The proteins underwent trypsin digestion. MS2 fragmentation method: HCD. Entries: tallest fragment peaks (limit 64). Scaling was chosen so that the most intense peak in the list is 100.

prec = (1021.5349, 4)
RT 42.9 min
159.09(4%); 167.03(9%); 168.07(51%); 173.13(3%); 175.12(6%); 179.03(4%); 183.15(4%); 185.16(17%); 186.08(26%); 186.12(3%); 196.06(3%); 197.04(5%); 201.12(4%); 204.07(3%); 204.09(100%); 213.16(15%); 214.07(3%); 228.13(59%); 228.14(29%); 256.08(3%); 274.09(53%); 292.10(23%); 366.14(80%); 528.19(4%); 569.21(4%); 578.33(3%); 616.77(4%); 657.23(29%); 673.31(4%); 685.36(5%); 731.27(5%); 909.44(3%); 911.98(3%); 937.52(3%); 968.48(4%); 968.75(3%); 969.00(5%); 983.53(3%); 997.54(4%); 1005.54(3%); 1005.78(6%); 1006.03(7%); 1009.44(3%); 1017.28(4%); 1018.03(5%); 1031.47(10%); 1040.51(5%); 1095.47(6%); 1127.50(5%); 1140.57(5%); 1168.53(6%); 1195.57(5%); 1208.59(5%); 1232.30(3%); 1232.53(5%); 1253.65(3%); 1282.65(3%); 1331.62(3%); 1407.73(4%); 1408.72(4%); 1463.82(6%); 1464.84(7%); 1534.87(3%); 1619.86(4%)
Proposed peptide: VLLDGVQNPRAEDLVGKSLYVSATVILHSGSDM(+15.99)VQAER (low)
Matched peaks: {"185.16": "a2", "213.16": "b2", "1031.47": "y10-CH4SO", "1006.03": "parent-CH4SO^4 13C2", "1095.47": "y10", "1005.78": "parent-CH4SO^4 13C", "1168.53": "y11-CH4SO", "175.12": "y1", "1232.53": "y11", "685.36": "y6-CH4SO", "1619.86": "b15", "1407.73": "b13", "616.77": "y11^2", "1017.28": "parent-NH3^4", "673.31": "y12^2", "1005.54": "parent-CH4SO^4"}